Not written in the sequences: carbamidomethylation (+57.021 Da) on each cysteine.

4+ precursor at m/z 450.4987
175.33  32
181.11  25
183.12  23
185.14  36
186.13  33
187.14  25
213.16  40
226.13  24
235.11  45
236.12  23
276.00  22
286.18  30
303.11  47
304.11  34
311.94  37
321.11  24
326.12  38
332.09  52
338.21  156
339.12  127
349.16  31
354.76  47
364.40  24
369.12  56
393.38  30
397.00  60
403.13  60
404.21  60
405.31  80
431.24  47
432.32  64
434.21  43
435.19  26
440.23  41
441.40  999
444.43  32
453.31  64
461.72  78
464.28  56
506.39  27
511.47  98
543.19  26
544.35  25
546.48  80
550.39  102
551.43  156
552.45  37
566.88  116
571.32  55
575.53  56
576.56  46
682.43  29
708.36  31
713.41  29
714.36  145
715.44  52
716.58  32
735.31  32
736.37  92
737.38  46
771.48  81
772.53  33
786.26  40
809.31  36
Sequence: PKPIDVQVITHHMQR
Est. probability: 0.99
Also possible: n/a
Molecular formula: C79H131N25O21S
Matched intensity: 15%
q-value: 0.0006
Organism: Mus musculus
Observed mass: 1797.966 Da
Identified fragments: 303.11 is y2, 434.21 is y3, 571.32 is y4, 708.36 is y5, 405.31 is y6^2, 511.47 is y8^2, 226.13 is b2, 551.43 is b5, 546.48 is b10^2, 552.45 is b5 M+1

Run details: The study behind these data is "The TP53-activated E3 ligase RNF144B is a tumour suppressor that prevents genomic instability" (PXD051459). This one is from Mus musculus. Recorded for this sample: material: oncogene-expressing (E1A, HRas G12V) mouse embryonic fibroblasts; genotype: control shRNA (Renilla); medium: DMEM with 10% FBS. Proteins were subjected to digestion with trypsin. MS2 spectra: HCD, acquired on Orbitrap Eclipse. MS2 resolution: low (0.5 m/z tolerance).